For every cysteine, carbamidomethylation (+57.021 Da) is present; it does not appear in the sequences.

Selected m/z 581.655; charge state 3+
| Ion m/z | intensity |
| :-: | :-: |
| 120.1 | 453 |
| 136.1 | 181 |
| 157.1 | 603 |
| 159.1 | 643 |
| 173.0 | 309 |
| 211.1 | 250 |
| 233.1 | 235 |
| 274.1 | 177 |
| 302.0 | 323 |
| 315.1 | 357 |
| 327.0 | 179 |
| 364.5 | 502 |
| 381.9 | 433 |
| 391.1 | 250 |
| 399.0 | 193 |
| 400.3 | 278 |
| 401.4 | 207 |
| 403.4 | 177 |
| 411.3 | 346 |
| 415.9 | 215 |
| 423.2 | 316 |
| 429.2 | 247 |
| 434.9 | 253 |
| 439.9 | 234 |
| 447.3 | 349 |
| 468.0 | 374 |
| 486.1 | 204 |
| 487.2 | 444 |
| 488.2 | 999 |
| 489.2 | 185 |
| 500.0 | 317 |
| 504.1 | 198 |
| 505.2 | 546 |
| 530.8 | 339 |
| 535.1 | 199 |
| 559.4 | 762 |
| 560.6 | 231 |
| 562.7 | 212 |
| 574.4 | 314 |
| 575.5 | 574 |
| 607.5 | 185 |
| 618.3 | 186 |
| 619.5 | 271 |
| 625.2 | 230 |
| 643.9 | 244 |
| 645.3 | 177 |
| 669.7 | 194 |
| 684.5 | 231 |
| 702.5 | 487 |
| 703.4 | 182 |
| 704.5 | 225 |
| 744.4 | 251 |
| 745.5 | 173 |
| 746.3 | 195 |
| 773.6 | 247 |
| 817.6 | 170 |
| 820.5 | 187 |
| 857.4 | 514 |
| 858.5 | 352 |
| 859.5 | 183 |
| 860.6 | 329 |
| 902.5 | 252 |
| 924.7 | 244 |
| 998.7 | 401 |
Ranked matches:
  LPIVAPEYDWASLIR | 99%
Modifications: none | Monoisotopic mass: 1741.9403 Da | Share of listed intensity explained: 29% | Bond coverage: 7 of 14 | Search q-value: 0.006 | Precursor neutral mass: 1741.943 Da | Residues the ladder does not order: L1-P2, I3-V4, P6-Y8, S12-R15
Ions assigned: y4 = 488.2, y5 = 559.4, y7 = 860.6, y10(2+) = 625.2, b2 = 211.1, b4 = 423.2, b9 = 998.7, b9(2+) = 500.0, y1-H2O = 157.1, b11-H2O(2+) = 619.5, immonium Y = 136.1, immonium W = 159.1, y4 iso1 = 489.2, y5 iso1 = 560.6

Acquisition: The sample comes from Methylorubrum extorquens PA1. Sample details: strain: PA1; material: bacterial cells. Enzymatic digestion was performed using trypsin. MS2 spectra: HCD, acquired on Orbitrap Fusion. Fragment masses are of low resolution, good to about 0.5 m/z.